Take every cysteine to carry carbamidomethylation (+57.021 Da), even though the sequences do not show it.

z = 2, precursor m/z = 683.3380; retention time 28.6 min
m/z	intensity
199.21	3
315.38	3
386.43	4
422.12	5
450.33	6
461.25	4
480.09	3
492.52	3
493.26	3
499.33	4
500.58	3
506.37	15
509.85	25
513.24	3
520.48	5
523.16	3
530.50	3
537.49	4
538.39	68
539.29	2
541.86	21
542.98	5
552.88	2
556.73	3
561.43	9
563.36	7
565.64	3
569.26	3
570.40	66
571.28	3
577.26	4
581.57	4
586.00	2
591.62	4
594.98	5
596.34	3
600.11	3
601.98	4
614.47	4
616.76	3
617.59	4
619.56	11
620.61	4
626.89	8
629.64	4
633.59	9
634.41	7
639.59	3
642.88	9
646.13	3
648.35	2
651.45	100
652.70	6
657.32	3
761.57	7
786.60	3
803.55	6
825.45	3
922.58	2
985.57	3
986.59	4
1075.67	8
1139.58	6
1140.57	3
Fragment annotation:
450.33	y3 +M[Oxidation]KR
563.36	y4 +I
825.45	y6 +M[Oxidation]D
985.57	y7 +C
541.86	y8++ +P
1139.58	y9 +G
570.40	y9++
626.89	y10++ +L
803.55	b7
561.43	y9-H2O++
199.21	a2
1140.57	y9 13C
Top hit: LLGPCM[Oxidation]DIM[Oxidation]KR
Est. probability: 0.99
Alternatives: none in contention
Mods: oxidation on M6 and oxidation on M9
Formula: C56H100N16O17S3
Calculated monoisotopic mass: 1364.6614 Da
Share of listed intensity explained: 26%
Cleavages seen: 7 of 10
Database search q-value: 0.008
From protein: cAMP-dependent protein kinase type II-alpha regulatory subunit (PRKAR2A, C1PIG4)
Species: Sus scrofa
Precursor neutral mass: 1364.661 Da
Order not shown by the fragments: M6-D7, M9-R11

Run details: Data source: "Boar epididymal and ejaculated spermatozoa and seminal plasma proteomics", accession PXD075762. Species: Sus scrofa domesticus. SDS protein extraction, SDS-PAGE (4-20%) cut into 20 bands, in-gel digestion, C18 zip-tip cleanup; nanoLC (PepMap C18 50 cm, 90 min gradient) on LTQ Orbitrap Velos, positive DDA top-20 CID. Conditions of this sample: strain: Pietrain; material: epididymal spermatozoa; health: mature fertile; fraction: gel band 14; extract: SDS extraction, SDS-PAGE in-gel tryptic digest. Digestion was done with trypsin. Recorded with CID fragmentation (instrument: LTQ Orbitrap Velos). Fragment m/z values are accurate only to about 0.5.